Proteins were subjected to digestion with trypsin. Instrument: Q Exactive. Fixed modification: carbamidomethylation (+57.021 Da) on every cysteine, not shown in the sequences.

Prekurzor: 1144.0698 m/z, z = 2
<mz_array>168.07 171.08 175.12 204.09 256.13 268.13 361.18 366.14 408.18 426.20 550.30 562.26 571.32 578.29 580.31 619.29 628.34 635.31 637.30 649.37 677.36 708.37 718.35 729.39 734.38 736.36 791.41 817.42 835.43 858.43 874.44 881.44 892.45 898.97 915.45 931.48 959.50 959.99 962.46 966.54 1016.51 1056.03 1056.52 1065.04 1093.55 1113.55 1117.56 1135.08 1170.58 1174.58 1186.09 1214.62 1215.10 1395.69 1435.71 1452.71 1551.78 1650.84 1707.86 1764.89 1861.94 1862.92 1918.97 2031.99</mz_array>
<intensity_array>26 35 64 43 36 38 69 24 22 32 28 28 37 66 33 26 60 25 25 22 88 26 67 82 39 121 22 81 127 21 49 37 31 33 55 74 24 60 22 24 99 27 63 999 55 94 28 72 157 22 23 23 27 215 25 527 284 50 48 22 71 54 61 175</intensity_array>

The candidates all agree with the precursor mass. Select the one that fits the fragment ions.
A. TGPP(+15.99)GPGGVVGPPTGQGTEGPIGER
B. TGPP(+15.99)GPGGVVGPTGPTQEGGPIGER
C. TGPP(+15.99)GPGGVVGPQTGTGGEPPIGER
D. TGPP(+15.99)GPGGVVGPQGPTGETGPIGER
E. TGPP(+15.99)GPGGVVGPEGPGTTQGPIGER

It's D: TGPP(+15.99)GPGGVVGPQGPTGETGPIGER.

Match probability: 0.90
Assigned peaks: 175.12: y1; 361.18: y3; 571.32: y5; 628.34: y6; 729.39: y7; 858.43: y8; 915.45: y9; 1016.51: y10; 1113.55: y11; 1170.58: y12; 1395.69: y14; 1452.71: y15; 1551.78: y16; 1650.84: y17; 1707.86: y18; 1764.89: y19; 1861.94: y20; 931.48: y20++; 1918.97: y21; 959.99: y21++; 1065.04: y23++; 1093.55: y24++; 256.13: b3; 426.20: b5; 637.30: b8; 736.36: b9; 835.43: b10; 892.45: b11; 1117.56: b13; 1174.58: b14; 1056.03: y23-H2O++; 1056.52: y23-NH3++; 562.26: b7-H2O; 619.29: b8-H2O; 718.35: b9-H2O; 817.42: b10-H2O; 874.44: b11-H2O; 708.37: a9; 1135.08: precursor-H2O++; 171.08: int. P(+15.99)G; 268.13: int. GPP(+15.99)